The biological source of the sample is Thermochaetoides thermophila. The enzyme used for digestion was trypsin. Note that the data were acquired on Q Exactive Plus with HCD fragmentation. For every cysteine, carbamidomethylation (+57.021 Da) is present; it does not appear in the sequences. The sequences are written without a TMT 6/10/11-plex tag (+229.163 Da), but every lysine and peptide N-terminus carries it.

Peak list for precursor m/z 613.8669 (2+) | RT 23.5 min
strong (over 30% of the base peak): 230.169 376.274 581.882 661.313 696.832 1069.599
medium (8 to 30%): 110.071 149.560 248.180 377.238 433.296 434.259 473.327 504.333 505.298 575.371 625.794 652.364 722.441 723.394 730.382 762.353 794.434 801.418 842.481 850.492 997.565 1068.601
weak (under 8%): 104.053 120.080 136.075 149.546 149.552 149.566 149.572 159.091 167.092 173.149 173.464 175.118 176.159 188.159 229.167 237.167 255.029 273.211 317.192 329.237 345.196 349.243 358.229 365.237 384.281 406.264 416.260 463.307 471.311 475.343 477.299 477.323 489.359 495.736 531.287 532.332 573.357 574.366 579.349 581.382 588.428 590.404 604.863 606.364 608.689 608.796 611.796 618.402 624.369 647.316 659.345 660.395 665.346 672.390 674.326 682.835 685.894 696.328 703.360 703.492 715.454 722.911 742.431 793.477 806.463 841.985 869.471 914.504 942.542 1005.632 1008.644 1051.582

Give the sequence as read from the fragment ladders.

Precursor m/z 613.8669 at 2+ works out to 1225.719 Da neutral mass.

From the C-terminus, the y series, with water plus one proton (19.018) as its origin:
y1 376.274: +357.256 = K(+229.16)
y2 433.296: +57.022 = G
y3 504.333: +71.037 = A
y4 575.371: +71.038 = A
y5 722.441: +147.070 = F
y6 793.477: +71.036 = A
y7 850.492: +57.015 = G
Whole peptide (MH+) minus the last y ion: 376.23 = F with the terminal +229.16

Stepping through the b ions from the N-terminus, beginning from a proton (1.007):
b1 377.238: +376.231 = F with the terminal +229.16
b2 434.259: +57.021 = G
b3 505.298: +71.039 = A
b4 652.364: +147.066 = F
b5 723.394: +71.030 = A
b6 794.434: +71.040 = A
Beyond the last b ion, up to the whole peptide (MH+, less water): 414.28 = a gap consistent with G + K(+229.16)

Peptide: FGAFAAGK | calculated mass: 1225.722 Da.

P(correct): 0.99
Labelled peaks:
230.169  intact tag
376.274  y1
850.492  y7
433.296  y2
575.371  y4
504.333  y3
377.238  b1
723.394  b5
722.441  y5
652.364  b4
505.298  b3
794.434  b6
434.259  b2
349.243  a1
120.080  imm. F
406.264  a2
624.369  a4
793.477  y6
604.863  p-18^2
477.299  a3